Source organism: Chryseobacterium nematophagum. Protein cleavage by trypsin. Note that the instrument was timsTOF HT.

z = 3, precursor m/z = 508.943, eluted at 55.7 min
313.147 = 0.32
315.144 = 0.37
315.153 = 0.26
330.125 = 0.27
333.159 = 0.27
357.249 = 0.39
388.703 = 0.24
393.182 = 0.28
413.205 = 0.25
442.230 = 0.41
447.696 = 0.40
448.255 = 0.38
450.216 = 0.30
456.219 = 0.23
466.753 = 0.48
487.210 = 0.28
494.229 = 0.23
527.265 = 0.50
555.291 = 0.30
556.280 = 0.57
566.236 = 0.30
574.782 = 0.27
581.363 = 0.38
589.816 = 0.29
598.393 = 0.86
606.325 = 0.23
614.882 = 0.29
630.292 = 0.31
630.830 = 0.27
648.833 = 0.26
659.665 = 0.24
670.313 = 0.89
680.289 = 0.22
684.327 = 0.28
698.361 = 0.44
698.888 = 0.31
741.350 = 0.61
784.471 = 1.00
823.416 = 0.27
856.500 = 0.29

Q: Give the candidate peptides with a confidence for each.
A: DVNLNNAWQLIPK (confident, 99%)

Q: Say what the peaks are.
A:
| m/z | ion |
|---|---|
| 357.249 | y3 |
| 442.230 | b4 |
| 456.219 | NLNN internal |
| 556.280 | b5 |
| 581.363 | y5-NH3 |
| 598.393 | y5 |
| 670.313 | b6 |
| 741.350 | b7 |
| 784.471 | y6 |

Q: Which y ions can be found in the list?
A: y3, y5 and y6.